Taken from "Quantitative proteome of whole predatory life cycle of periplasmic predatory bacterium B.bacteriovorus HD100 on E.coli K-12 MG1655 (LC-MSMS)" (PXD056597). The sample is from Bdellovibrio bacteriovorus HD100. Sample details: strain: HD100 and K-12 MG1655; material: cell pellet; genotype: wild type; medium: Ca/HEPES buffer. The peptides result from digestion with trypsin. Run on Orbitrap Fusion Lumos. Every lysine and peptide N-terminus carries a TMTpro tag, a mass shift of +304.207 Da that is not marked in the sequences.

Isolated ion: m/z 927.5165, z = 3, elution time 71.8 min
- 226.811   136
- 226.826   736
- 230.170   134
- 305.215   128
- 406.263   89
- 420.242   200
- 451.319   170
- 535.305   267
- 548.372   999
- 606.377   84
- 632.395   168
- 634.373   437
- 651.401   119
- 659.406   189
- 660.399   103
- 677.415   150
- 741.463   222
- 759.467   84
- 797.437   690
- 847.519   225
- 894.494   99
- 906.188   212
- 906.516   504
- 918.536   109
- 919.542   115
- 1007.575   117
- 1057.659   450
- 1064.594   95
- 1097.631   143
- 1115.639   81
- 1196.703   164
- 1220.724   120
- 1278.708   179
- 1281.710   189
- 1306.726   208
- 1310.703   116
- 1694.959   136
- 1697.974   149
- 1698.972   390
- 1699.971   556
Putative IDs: {"DIVM(+15.99)NETLENFKAEAK": "90%"}
Mods: oxidation on M4
Chemical formula: C104[13C]21H205N23[15N]6O38S
Theoretical neutral mass: 2779.5248 Da
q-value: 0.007
Precursor neutral mass: 2779.528 Da
Labelled peaks: 305.22 [intact tag]; 420.24 [b(1)]; 451.32 [y(1)]; 632.40 [b(3)]; 634.37 [y(3)-NH3]; 651.40 [y(3)]; 906.19 [precursor-CH4SO+++]; 906.52 [precursor-CH4SO+++ isotope]
Further peaks fit a co-eluting peptide: TEVYPIGIEPK [z=2] - 535.31 [b(2)]; 548.37 [y(2)]; 677.42 [y(3)]; 797.44 [b(4)]; 847.52 [y(5)]; 894.49 [b(5)]; 1007.58 [b(6)]; 1057.66 [y(7)]; 1064.59 [b(7)]; 1220.72 [y(8)]; 1306.73 [b(9)]